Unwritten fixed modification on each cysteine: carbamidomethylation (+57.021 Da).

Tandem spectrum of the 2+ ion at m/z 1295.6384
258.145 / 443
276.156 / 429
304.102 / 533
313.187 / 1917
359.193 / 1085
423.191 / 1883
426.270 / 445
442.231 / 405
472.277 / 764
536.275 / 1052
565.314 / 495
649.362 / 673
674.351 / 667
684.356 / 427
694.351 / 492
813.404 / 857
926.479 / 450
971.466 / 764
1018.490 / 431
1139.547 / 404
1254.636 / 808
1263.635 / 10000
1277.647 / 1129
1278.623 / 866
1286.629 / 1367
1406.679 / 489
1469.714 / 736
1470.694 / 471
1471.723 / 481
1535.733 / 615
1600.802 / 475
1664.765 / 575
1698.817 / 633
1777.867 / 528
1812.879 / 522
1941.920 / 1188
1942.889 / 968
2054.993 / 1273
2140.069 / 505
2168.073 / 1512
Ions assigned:
276.16 y2 +EK
423.19 y3 +M[+15.9949]
536.28 y4 +L
649.36 y5 +L
1277.65 y10
1406.68 y11 +E
1535.73 y12 +E
1664.77 y13 +E
1777.87 y14 +L
1018.49 y16^2 +EE
1139.55 y18^2 +LE
313.19 b3 +IAQ
426.27 b4 +L
684.36 b6 +EE
813.40 b7 +E
926.48 b8 +L
1469.71 b12
1698.82 b14 +TQ
1812.88 b15 +N
1941.92 b16 +E
971.47 b16^2
2054.99 b17 +L
2168.07 b18 +L
258.15 y2-H2O
359.19 y3-CH4SO
472.28 y4-CH4SO
2140.07 a18
1263.64 prec-CH4SO^2
1286.63 prec-H2O^2
442.23 int(AQLE)
Assignment: IAQLEEELEEERTQNELLM[+15.9949]EK (prob. 0.90)
Precursor error: +5.5 ppm; Bond coverage: 16 of 20; Precursor neutral mass: 2589.262 Da; Residues the ladder does not order: I1-Q3, T13-Q14, E20-K21

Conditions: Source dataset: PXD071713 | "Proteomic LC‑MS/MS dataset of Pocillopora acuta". The biological source of the sample is Pocillopora acuta. The sample: material: whole larvae (pool of 10); time: planula larva. The proteins underwent trypsin digestion. Mass spectrometer Q Exactive HF, fragmentation HCD.